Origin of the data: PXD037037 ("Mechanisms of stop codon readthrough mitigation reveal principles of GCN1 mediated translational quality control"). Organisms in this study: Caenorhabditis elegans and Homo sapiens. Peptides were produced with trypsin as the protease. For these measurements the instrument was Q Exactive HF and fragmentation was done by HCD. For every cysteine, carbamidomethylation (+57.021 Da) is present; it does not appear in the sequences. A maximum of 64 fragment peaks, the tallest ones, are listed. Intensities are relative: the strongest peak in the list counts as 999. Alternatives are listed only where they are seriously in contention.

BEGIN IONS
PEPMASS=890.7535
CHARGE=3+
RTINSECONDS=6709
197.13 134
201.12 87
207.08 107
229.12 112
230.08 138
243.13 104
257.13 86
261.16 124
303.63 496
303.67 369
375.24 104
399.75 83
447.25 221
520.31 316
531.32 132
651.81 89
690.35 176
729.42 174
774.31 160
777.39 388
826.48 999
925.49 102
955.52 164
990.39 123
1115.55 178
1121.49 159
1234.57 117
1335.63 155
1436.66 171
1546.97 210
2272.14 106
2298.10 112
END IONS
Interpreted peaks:
201.12 → internal SL
375.24 → y3
531.32 → y5
729.42 → y7
774.31 → b7
826.48 → y8
955.52 → y9
990.39 → b9-H2O
1115.55 → y10
1121.49 → b10
1234.57 → b11
1335.63 → b12
1436.66 → y13
Call: H[Oxidation]GGEDYVFSLLTGYCEPPTGVSLR
Reliability: 0.35
Measured neutral mass: 2669.239 Da